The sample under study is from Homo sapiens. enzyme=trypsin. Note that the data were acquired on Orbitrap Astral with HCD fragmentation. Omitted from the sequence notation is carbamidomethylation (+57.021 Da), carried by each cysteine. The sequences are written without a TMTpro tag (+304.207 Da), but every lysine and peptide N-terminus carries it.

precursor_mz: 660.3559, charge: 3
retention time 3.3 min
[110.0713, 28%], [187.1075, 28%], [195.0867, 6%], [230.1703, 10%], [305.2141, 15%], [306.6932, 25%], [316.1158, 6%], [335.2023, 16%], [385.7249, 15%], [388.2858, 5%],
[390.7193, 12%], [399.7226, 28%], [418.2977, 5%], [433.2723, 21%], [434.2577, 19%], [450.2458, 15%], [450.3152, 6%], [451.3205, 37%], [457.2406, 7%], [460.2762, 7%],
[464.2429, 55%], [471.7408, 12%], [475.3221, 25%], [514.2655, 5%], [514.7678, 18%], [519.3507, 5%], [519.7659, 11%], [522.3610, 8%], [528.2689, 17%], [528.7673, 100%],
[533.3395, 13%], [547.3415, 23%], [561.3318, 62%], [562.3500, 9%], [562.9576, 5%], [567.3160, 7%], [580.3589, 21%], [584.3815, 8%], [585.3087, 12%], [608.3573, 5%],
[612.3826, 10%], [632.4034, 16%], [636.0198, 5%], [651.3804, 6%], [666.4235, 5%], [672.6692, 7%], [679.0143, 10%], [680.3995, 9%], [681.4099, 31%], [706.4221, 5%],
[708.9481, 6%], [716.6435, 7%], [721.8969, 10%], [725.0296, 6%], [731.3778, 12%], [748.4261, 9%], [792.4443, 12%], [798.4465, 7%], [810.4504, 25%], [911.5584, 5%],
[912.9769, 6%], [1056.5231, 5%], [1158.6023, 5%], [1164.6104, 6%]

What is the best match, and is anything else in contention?
LGHGEEELETEK, confident

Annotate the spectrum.
110.0713 -> immonium H, 195.0867 -> internal GH, 305.2141 -> whole tag, 306.6932 -> b(3)++, 316.1158 -> internal GEE, 335.2023 -> b(4)++, 390.7193 -> b(5)-H2O++, 399.7226 -> b(5)++, 418.2977 -> b(1), 451.3205 -> y(1), 464.2429 -> b(6)++, 475.3221 -> b(2), 519.7659 -> b(7)-H2O++, 528.7673 -> b(7)++, 562.3500 -> y(2)-H2O, 580.3589 -> y(2), 584.3815 -> a(3), 585.3087 -> b(8)++, 612.3826 -> b(3), 651.3804 -> b(4)-H2O, 681.4099 -> y(3), 792.4443 -> y(4)-H2O, 798.4465 -> b(5), 810.4504 -> y(4), 1056.5231 -> b(7), 1164.6104 -> y(7)-NH3

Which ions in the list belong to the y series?
y1, y2, y3 and y4.